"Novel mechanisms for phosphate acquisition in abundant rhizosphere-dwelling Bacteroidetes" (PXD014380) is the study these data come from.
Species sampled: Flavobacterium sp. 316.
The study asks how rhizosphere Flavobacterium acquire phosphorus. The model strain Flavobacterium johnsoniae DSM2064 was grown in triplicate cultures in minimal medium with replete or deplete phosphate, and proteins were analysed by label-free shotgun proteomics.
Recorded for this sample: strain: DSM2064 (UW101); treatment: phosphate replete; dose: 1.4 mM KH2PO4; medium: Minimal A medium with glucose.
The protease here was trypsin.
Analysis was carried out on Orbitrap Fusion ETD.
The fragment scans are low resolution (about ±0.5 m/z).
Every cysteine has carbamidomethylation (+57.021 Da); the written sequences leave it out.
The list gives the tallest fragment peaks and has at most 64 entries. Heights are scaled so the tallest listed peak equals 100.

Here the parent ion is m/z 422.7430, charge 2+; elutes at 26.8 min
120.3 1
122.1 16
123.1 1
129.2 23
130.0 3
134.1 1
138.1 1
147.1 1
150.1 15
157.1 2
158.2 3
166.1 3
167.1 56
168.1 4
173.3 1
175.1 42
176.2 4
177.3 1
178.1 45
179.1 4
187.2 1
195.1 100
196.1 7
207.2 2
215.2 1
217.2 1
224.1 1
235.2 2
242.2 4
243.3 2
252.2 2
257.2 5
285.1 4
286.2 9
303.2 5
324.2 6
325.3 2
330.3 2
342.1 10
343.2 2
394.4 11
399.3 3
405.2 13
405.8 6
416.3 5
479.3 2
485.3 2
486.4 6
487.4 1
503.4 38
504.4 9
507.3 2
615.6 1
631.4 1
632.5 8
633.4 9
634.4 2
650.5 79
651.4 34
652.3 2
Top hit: GHFSIKR (0.50); or GHFSLKR (0.50)
These differ only by I and L, which have the same mass.
Peak labels, taking the likeliest candidate:
a(2)	167.1
y(1)	175.1
b(2)	195.1
y(2)-17	286.2
y(2)	303.2
b(3)-18	324.2
b(3)	342.1
y(6)^2	394.4
y(3)-17	399.3
y(3)	416.3
y(4)-17	486.4
y(4)-17 isotope	487.4
y(4)	503.4
y(4) isotope	504.4
y(5)-18	632.5
y(5)-17	633.4
y(5)-17 isotope	634.4
y(5)	650.5
y(5) isotope	651.4